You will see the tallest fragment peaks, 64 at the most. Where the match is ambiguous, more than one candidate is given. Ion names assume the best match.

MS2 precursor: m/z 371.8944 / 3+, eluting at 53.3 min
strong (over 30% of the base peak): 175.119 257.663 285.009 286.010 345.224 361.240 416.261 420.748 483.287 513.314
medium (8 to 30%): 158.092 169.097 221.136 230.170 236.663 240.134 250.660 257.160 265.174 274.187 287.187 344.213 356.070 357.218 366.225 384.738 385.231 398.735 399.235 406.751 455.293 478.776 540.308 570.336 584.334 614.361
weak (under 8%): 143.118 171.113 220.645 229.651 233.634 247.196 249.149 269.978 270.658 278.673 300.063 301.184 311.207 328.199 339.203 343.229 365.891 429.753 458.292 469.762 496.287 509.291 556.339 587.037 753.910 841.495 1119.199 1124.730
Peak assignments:
175.119 y(1) +R
274.187 y(2) +V
345.224 y(3) +A
416.261 y(4) +A
513.314 y(5) +P
257.160 y(5)^2
614.361 y(6) +T
344.213 b(1) +[TMT6plex]-N
250.660 b(2)^2 +R
301.184 b(3)^2 +T
385.231 b(5)^2 +PA
420.748 b(6)^2 +A
158.092 y(1)-17
328.199 y(3)-17
399.235 y(4)-17
496.287 y(5)-17
483.287 b(2)-17
584.334 b(3)-17
365.891 p-18^3
143.118 internal AV-28
169.097 internal PA
171.113 internal AV
240.134 internal PAA
339.203 internal PAAV
230.170 intact tag
Shortlist:
- [TMT6plex]-NRTPAAVR 99%
PTMs: a TMT 6/10/11-plex tag on the N-terminus
Theoretical neutral mass: 1112.6617 Da
Precursor mass error: -0.3 ppm
Bond coverage: 7 of 7
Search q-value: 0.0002
From protein: Acidic leucine-rich nuclear phosphoprotein 32 family member B (ANP32B, Q92688)
Protein positions: 13-20
Protein's organism: Homo sapiens

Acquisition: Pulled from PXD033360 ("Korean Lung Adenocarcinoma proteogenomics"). Species sampled: Homo sapiens. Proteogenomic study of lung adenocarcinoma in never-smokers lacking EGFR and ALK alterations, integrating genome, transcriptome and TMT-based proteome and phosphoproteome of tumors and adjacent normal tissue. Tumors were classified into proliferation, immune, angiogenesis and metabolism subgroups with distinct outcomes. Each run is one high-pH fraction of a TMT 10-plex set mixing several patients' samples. Protease used: trypsin. These are HCD spectra acquired on Q Exactive.